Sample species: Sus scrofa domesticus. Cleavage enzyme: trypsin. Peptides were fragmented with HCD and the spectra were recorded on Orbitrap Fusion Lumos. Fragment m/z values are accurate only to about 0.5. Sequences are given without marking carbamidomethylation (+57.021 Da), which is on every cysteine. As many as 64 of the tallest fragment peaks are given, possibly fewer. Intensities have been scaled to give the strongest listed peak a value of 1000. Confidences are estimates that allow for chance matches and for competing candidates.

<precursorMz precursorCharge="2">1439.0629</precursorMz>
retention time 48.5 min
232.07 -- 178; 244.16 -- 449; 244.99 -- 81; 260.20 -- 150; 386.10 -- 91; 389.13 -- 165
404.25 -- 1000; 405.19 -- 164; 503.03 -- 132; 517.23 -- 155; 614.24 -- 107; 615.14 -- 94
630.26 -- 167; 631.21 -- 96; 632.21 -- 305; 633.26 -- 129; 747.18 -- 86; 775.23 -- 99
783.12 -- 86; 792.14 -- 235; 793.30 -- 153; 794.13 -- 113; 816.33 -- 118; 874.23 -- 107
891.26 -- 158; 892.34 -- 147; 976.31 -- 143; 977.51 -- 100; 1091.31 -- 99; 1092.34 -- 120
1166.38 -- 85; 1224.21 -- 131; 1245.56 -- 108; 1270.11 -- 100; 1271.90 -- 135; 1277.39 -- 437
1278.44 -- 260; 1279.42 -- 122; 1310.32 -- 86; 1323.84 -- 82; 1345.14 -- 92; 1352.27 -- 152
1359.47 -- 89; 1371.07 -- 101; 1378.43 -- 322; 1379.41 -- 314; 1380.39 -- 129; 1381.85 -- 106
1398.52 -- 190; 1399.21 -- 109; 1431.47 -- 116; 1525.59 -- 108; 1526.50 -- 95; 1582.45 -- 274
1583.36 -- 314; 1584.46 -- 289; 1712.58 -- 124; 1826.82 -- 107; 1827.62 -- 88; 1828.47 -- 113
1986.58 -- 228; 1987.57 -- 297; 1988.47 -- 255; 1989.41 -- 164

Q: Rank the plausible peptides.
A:
1. CVENECVCDEGFTGEDCGELICPK - 99%

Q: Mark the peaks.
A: 404.25 y(3), 244.16 y(2), 1277.39 y(11), 1378.43 y(12), 1379.41 y(12) isotope, 632.21 b(5), 1987.57 y(17) isotope, 1582.45 b(13)-H2O or y(14), 792.14 b(6), 1986.58 y(17), 232.07 a(2), 630.26 y(5), 389.13 b(3), 405.19 y(3) isotope, 891.26 b(7), 517.23 y(4), 793.30 b(6) isotope, 1352.27 b(11), 260.20 b(2), 976.31 y(8), 503.03 b(4), 633.26 b(5) isotope, 816.33 y(7), 1525.59 y(13), 874.23 b(7)-NH3, 1826.82 y(16), 614.24 b(5)-H2O, 1091.31 y(9), 775.23 b(6)-NH3, 1526.50 y(13) isotope, 386.10 y(3)-H2O, 1166.38 b(9)

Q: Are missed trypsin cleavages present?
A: Count: 0.

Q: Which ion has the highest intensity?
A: m/z 404.25 represents y(3), namely the last 3 residues (CPK), charge 1+.

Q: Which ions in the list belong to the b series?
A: b2, b3, b4, b5, b6, b7, b9 and b11.

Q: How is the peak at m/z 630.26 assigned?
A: The m/z 630.26 peak is y(5), meaning the last 5 residues (LICPK), charge 1+.